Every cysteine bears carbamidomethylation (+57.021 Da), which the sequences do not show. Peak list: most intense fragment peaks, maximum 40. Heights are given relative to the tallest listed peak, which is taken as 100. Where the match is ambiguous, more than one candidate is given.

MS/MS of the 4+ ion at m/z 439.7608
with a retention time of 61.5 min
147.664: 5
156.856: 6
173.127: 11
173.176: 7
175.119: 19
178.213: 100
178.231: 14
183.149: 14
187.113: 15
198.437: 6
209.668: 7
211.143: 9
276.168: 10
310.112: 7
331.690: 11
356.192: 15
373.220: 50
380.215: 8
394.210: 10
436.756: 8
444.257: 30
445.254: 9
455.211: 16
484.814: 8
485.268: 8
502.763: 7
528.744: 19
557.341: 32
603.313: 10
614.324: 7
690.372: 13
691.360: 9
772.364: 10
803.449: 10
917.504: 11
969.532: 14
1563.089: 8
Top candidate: RK[+114.0429]QYPISLVLAPTR
Match confidence: 0.99
Other candidates: -
PTMs: a diglycine remnant of ubiquitin on K2 | Chemical formula: C79H134N24O21 | Theoretical neutral mass: 1755.0155 Da | Mass error: -0.8 ppm | Bond coverage: 7 of 13 | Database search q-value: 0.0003 | Measured neutral mass: 1755.014 Da | Order not fixed by the main ion series: R1-Y4, I6-V9
Fragment assignments:
| m/z | ion |
|---|---|
| 175.119 | y1 +R |
| 276.168 | y2 +T |
| 373.220 | y3 +P |
| 187.113 | y3^2 |
| 444.257 | y4 +A |
| 557.341 | y5 +L |
| 690.372 | b4 |
| 394.210 | b5^2 +P |
| 356.192 | y3-17 |
| 969.532 | b7-18 |
| 485.268 | b7-18^2 |

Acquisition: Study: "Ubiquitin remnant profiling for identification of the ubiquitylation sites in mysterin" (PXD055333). This sample is of Homo sapiens origin. The sample: strain: HEK293T; material: cells; genotype: mysterin RING finger and ATPase mutant (H4014N/K2426A/K2775A) overexpression; extract: K-ε-GG ubiquitin remnant peptide enrichment. Cleavage enzyme: trypsin. Instrument and fragmentation method: Orbitrap Fusion Lumos, HCD.